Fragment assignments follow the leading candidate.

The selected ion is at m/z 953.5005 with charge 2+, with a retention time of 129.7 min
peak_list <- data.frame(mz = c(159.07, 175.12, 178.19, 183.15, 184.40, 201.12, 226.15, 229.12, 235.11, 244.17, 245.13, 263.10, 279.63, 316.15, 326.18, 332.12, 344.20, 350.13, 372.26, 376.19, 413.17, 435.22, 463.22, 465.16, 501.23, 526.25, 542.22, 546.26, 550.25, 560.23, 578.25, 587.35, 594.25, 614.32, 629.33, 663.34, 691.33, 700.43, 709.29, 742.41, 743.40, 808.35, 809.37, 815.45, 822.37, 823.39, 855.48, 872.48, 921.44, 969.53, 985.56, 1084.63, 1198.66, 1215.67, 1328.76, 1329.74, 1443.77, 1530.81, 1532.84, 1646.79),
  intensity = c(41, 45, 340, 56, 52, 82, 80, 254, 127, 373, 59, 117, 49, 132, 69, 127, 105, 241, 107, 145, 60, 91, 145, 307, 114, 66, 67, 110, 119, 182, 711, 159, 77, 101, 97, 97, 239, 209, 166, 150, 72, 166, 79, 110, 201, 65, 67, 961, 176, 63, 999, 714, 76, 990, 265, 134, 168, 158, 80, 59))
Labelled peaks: a2 (201.12) | y2-H2O (226.15) | b2 (229.12) | internal FS (235.11) | y2 (244.17) | internal IM (245.13) | internal DF (263.10) | internal SDI (316.15) | internal DFS-H2O (332.12) | internal DFS (350.13) | y3 (372.26) | b3 (376.19) | a4 (435.22) | b4 (463.22) | internal DFSD (465.16) | a5 (550.25) | b5-H2O (560.23) | b5 (578.25) | y5 (587.35) | a6 (663.34) | b6 (691.33) | y6 (700.43) | b7 (822.37) | y8 (872.48) | b8 (921.44) | y9 (985.56) | y10 (1084.63) | y11 (1215.67) | y12 (1328.76) | y13 (1443.77) | y14 (1530.81)
Suggested sequence: IDFSDIMVLGDINTKPK, 0.99
Modifications: none | Monoisotopic mass: 1904.9918 Da | Mass error: -2.8 ppm | Matched intensity: 76% | Protein match: Solute carrier family 12 member 2 (SLC12A2, P55011) | Residues: 1081-1097 | Species: Homo sapiens | Precursor neutral mass: 1904.986 Da | Order taken from the database: I1-D2, G10-D11, N13-T14, P16-K17

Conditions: Sample organism: Homo sapiens. Conditions of this sample: material: retinal pigment epithelium, organelle-enriched fraction; clinical group: no AMD (Minnesota Grading System stage 1). Protein digestion was performed with trypsin. The instrument was Orbitrap Fusion Lumos.